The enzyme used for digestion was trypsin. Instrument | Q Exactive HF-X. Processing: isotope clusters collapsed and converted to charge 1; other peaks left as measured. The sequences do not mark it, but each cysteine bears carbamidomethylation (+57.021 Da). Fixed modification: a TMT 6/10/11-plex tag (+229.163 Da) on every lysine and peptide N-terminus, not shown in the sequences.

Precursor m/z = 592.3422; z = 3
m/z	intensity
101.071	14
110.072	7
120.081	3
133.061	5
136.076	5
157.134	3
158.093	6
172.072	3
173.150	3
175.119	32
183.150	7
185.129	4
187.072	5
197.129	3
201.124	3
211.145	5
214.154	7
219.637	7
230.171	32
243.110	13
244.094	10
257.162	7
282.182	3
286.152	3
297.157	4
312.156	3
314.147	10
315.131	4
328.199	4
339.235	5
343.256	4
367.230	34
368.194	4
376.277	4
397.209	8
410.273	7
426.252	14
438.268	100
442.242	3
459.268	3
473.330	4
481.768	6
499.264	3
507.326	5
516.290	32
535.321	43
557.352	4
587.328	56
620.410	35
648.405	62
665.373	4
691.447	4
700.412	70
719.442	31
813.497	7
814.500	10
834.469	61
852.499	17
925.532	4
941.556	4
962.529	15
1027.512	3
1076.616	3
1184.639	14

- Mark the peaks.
    175.119 y1
  459.268 y4
  516.290 y5
  587.328 y6
  700.412 y7
  813.497 y8
  941.556 y9
  367.230 b1
  438.268 b2
  219.637 b2²⁺
  535.321 b3
  648.405 b4
  719.442 b5
  834.469 b6
  962.529 b7
  481.768 b7²⁺
  158.093 y1-NH3
  257.162 y2-NH3
  328.199 y3-NH3
  442.242 y4-NH3
  499.264 y5-NH3
  339.235 a1
  410.273 a2
  507.326 a3
  620.410 a4
  691.447 a5
  157.134 int(LA-CO)
  172.072 int(GN)
  183.150 int(PL-CO)
  185.129 int(LA)
  187.072 int(AD)
  211.145 int(PL)
  243.110 int(AGN)
  244.094 int(DQ)
  282.182 int(APL)
  314.147 int(AGNA)
  315.131 int(ADQ)
  397.209 int(PLAD)
  101.071 imm. Q
  110.072 imm. H
  230.171 intact tag

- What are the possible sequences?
  HAPLADQILAGNAVR
Estimated confidence: 99%

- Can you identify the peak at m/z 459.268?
  The annotation at m/z 459.268 is y4, which stands for the last 4 residues (NAVR), charge 1+.

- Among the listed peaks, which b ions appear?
  b1, b2, b3, b4, b5, b6 and b7.